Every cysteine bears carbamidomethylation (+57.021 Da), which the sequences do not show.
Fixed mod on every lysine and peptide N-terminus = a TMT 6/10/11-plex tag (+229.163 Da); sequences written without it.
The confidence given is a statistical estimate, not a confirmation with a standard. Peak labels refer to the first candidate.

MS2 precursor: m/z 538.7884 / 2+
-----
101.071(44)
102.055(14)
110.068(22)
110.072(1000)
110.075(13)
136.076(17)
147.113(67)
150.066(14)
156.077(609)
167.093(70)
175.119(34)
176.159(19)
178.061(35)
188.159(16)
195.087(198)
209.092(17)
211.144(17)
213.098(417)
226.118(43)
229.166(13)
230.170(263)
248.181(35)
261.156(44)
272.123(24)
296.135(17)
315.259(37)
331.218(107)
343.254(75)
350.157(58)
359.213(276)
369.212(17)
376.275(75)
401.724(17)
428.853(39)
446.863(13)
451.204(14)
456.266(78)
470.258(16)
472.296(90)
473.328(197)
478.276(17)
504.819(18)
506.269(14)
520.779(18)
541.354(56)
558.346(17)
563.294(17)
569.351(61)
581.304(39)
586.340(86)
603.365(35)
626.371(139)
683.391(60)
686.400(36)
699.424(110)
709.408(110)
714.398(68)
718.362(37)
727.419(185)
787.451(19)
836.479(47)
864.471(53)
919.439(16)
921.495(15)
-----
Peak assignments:
imm(E): 102.06
imm(H): 110.07
y1: 156.08
y2-H2O: 195.09
int(PL): 211.14
y2: 213.10
whole tag: 230.17
int(GTH): 296.14
a1: 331.22
y3: 350.16
b1: 359.21
int(PLGT): 369.21
y4: 451.20
b2: 456.27
int(PLGTH): 506.27
a3: 541.35
int(PLGTHG): 563.29
b3: 569.35
b4: 626.37
a5: 699.42
b5-H2O: 709.41
y7: 718.36
b5: 727.42
a6: 836.48
b6: 864.47
b7: 921.50
Assignment: EPLGTHGH
Assignment confidence: 99%
Mods: only the fixed ones
Formula: C44[13C]4H74N13[15N]O14
Cleavages seen: 7 of 7
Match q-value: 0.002
Species: Homo sapiens
Neutral mass: 1075.562 Da
Specificity: one end was not made by the enzyme
Order taken from the database: none

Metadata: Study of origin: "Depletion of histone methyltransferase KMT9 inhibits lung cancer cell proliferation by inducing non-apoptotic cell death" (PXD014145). Source species: Homo sapiens. Conditions of this sample: strain: A549; material: cells; time: 3 days after transfection; medium: DMEM with 10% fetal calf serum; mixed conditions: siControl and siKMT9alpha knock-down, 4 replicates each. Digestion of the proteins employed trypsin. The mass spectrometer used was Q Exactive, with HCD as the fragmentation method.